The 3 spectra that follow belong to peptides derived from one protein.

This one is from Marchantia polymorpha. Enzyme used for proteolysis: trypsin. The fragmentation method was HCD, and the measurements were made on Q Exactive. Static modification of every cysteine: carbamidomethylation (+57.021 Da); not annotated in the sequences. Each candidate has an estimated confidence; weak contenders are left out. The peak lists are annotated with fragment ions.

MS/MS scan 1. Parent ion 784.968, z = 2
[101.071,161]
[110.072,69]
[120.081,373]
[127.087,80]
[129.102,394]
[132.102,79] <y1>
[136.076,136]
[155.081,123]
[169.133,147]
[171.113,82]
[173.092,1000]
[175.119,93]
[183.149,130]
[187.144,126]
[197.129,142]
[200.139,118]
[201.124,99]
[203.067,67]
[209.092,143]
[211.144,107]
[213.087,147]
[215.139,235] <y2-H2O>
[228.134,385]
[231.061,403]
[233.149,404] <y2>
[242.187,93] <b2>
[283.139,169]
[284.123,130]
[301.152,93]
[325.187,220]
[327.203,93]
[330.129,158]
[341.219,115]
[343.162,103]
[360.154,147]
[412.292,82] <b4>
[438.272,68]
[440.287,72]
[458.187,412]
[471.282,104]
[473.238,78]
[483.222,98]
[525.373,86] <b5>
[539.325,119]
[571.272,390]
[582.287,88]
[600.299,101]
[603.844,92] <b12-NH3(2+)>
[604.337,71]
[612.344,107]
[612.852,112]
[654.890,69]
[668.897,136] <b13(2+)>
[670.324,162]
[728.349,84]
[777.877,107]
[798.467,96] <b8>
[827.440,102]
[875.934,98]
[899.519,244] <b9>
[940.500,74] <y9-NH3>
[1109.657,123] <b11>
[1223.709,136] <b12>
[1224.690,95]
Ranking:
1. LKGILSGETPINLTL (0.99)

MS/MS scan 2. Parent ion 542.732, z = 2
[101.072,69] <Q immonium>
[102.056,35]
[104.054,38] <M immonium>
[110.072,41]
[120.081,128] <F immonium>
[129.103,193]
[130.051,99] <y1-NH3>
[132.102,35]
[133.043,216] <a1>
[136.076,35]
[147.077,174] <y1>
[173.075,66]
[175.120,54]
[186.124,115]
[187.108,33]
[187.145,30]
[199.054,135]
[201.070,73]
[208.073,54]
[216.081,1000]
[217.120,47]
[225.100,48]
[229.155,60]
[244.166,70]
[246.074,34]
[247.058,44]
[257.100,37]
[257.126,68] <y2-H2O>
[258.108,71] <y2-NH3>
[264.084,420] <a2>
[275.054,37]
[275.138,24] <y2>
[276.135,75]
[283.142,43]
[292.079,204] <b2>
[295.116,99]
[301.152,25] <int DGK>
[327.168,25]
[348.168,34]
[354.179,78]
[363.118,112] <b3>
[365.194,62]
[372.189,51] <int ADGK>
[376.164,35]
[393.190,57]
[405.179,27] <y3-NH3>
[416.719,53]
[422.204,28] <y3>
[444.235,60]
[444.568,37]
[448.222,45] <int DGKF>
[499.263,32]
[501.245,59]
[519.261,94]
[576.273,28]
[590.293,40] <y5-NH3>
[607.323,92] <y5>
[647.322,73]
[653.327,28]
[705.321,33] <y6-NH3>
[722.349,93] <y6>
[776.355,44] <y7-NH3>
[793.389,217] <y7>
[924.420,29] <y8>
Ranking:
1. CMADGKFQQ (0.99)

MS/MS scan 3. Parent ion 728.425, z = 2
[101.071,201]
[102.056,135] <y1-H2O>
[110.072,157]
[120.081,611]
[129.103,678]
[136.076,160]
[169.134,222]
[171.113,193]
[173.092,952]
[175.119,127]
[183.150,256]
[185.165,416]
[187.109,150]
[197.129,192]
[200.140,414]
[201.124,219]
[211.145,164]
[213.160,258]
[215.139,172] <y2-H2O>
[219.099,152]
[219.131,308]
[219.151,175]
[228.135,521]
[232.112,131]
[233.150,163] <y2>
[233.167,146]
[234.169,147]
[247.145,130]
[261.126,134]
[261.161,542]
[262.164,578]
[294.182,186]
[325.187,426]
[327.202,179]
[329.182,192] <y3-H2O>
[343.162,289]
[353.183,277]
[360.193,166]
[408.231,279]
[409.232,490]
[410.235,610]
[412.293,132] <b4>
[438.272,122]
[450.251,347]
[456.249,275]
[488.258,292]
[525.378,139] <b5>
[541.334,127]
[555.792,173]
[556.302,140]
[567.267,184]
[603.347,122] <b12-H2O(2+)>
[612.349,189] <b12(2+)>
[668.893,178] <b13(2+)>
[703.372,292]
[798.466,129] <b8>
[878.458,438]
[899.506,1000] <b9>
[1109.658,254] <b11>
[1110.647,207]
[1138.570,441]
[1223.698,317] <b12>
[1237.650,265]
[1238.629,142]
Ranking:
1. LKGILSGETPINLT (0.99)

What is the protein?
26S proteasome non-ATPase regulatory subunit 1 homolog (AXG93_2458s1040, A0A176VH78).

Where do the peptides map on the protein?
CMADGKFQQ (193-201), LKGILSGETPINLT (430-443), LKGILSGETPINLTL (430-444).

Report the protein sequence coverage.
24 out of 1105 residues (2%).